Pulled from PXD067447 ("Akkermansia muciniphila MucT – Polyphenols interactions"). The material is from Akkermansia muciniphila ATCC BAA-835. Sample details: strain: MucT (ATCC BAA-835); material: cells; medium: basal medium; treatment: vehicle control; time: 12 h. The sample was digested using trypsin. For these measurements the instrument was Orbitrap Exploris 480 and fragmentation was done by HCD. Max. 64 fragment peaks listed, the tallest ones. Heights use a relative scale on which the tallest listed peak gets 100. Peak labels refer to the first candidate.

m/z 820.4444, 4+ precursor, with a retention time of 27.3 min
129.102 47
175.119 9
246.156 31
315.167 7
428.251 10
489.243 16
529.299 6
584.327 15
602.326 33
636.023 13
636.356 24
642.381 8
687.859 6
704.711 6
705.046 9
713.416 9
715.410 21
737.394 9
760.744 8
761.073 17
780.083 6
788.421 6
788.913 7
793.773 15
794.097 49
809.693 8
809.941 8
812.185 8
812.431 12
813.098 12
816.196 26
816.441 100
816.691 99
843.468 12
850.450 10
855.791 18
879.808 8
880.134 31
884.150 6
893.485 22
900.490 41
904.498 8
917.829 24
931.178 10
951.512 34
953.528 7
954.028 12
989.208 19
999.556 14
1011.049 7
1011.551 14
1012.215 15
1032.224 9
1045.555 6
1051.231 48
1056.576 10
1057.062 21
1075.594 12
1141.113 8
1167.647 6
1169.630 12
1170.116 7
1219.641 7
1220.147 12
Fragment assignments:
y1 175.119
y2 246.156
y4 489.243
y5 602.326
y6 715.410
y7 843.468
y8 900.490
y11 1167.647
y11^2 584.327
y17^2 953.528
y17^3 636.023
y18^2 1011.049
y22^2 1219.641
y24^3 879.808
y29^4 788.421
b3 315.167
b4 428.251
b5 529.299
b6 642.381
b7 713.416
b10 999.556
b19^3 704.711
b21^3 760.744
precursor-NH3^4 816.196
int. PREEKP 737.394
y17^3 iso1 636.356
b19^3 iso1 705.046
b21^3 iso1 761.073
y17^2 iso1 954.028
y18^2 iso1 1011.551
y22^2 iso1 1220.147
Top hit: KGELTLAQTGMKDVPREEKPAVGQLLNEAR
Estimated confidence: confident
Molecular formula: C140H240N42O46S; Theoretical neutral mass: 3277.7453 Da; Matched intensity: 38%; From protein: Phenylalanine--tRNA ligase alpha subunit (pheS, B2UP39); Location: 36-65; Measured neutral mass: 3277.748 Da; Order not fixed by the main ion series: G2-E3, T9-G10, M11-K12, V14-K19, P20-A21, N27-E28